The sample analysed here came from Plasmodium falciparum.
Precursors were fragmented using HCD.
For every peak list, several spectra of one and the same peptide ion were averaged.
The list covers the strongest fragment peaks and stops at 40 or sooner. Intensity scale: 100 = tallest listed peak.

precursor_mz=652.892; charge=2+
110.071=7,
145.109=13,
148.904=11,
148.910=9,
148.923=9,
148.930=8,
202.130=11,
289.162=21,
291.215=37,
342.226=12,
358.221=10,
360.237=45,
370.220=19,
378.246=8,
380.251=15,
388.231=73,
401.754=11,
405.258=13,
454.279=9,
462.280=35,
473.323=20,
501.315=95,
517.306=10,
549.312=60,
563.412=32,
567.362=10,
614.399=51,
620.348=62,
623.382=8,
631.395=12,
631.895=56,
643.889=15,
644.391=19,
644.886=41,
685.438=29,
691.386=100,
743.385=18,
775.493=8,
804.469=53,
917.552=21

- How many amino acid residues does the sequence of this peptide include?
  It has 11 residues.

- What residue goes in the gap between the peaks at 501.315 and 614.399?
  Observed difference: 113.084. Matching residue: leucine or isoleucine (L/I). Residue mass: 113.084.

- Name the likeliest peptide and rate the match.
  [iTRAQ4plex]-GSVLIAASGNK[iTRAQ4plex]
Chance of being right: 0.99

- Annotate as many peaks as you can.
  145.11 [cleaved tag], 202.13 [b1], 289.16 [b2], 291.22 [y1], 360.24 [a3], 370.22 [b3-H2O], 388.23 [b3], 405.26 [y2], 462.28 [y3], 473.32 [a4], 501.32 [b4], 549.31 [y4], 614.40 [b5], 620.35 [y5], 643.89 [precursor-H2O(2+)], 644.39 [precursor-H2O(2+)+i], 685.44 [b6], 691.39 [y6], 804.47 [y7], 917.55 [y8]

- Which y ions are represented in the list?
  y1, y2, y3, y4, y5, y6, y7 and y8.

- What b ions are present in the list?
  b1, b2, b3, b4, b5 and b6.

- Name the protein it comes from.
  Subtilisin-like protease 2 (SUB2, Q8IHZ5), residues 883 to 893.

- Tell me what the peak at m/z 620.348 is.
  You are looking at y5 at m/z 620.348, which corresponds to the last 5 residues (ASGNK), charge 1+.